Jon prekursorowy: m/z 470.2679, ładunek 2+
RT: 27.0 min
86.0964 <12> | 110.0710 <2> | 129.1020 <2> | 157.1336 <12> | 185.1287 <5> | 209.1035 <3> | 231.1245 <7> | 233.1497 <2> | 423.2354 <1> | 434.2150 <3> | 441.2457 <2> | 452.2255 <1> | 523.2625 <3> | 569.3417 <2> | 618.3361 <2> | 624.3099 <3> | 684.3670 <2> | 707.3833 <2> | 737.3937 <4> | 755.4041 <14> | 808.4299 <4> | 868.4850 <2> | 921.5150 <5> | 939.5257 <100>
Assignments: 86.0964 (imm(L/I)), 110.0710 (imm(H)), 157.1336 (a(2)), 185.1287 (b(2)), 233.1497 (y(2)), 423.2354 (y(4)-H2O), 441.2457 (y(4)), 452.2255 (int(ADKH)), 569.3417 (y(5)), 618.3361 (b(6)-H2O), 684.3670 (y(6)), 707.3833 (b(7)), 737.3937 (y(7)-H2O), 755.4041 (y(7)), 808.4299 (b(8)), 868.4850 (y(8)), 939.5257 (precursor)
Candidates: {"ALADKHATL": "99%"}
PTMs: none
Elemental formula: C41H70N12O13
Theoretical neutral mass: 938.5185 Da
Error: +2.9 ppm
Backbone bonds with an ion: 7 of 8
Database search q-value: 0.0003
Protein: Metastasis-associated protein MTA1 (MTA1, Q13330)
Measured neutral mass: 938.521 Da

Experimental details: The sample analysed here came from Homo sapiens. Conditions of this sample: run type: fraction series; strain: SK-N-MC expressing HLA-A*02:01; material: cells; health: Ewing sarcoma; treatment: untreated; extract: HLA class I peptides (bb7.2 immunoprecipitation); fraction: 3. No protease was used to prepare these peptides. Recorded on Orbitrap Fusion.